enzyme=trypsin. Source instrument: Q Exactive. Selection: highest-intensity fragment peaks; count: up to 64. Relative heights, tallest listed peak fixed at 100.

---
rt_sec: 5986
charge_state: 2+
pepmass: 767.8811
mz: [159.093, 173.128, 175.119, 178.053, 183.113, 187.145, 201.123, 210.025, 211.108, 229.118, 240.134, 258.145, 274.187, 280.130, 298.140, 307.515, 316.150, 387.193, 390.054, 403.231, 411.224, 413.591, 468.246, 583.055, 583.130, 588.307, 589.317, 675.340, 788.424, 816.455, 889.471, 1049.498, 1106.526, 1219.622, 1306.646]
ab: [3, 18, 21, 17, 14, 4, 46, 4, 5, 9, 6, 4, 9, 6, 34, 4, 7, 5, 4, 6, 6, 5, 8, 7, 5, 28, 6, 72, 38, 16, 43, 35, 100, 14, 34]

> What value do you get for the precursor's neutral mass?
1533.748 Da, i.e. (m/z − 1.00728) × 2.

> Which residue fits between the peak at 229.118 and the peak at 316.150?
A residue mass of 87.032, that of serine (S), matches the observed gap of 87.032.

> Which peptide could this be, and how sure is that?
EVSLGC[Carbamidomethyl]TLSGQEVR (almost certain)

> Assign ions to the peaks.
175.119: y1
274.187: y2
403.231: y3
588.307: y5
675.340: y6
788.424: y7
889.471: y8
1049.498: y9
1106.526: y10
1219.622: y11
1306.646: y12
229.118: b2
316.150: b3
211.108: b2-H2O
298.140: b3-H2O
411.224: b4-H2O
468.246: b5-H2O
201.123: a2
240.134: int. SLG-H2O
258.145: int. SLG